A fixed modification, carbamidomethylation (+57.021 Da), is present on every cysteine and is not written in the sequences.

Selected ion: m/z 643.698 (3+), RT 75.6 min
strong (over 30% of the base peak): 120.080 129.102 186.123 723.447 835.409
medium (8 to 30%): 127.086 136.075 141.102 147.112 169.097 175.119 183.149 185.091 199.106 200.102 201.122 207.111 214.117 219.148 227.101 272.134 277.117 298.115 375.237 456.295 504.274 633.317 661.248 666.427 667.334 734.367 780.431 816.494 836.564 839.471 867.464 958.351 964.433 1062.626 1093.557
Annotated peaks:
- 175.119: y1+
- 456.295: y4+
- 666.427: y6+
- 723.447: y7+
- 1062.626: y10+
- 272.134: b2+
- 780.431: b8+
- 867.464: b9+
- 1093.557: b11+
- 839.471: a9+
Best match: RN[+0.9840]ALGPGLSPELGPLPALR (confidence 40%)

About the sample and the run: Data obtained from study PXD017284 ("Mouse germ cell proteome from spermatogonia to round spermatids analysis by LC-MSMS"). The sample was taken from Mus musculus. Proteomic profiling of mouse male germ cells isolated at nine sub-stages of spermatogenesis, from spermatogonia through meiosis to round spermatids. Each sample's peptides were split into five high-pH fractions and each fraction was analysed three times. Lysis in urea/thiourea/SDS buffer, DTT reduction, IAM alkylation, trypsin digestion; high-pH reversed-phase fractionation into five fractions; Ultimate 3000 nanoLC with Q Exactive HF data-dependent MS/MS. The sample: material: male germ cells; fraction: fraction 4. Protein cleavage by trypsin. Peptides were fragmented with HCD and the spectra were recorded on Q Exactive HF.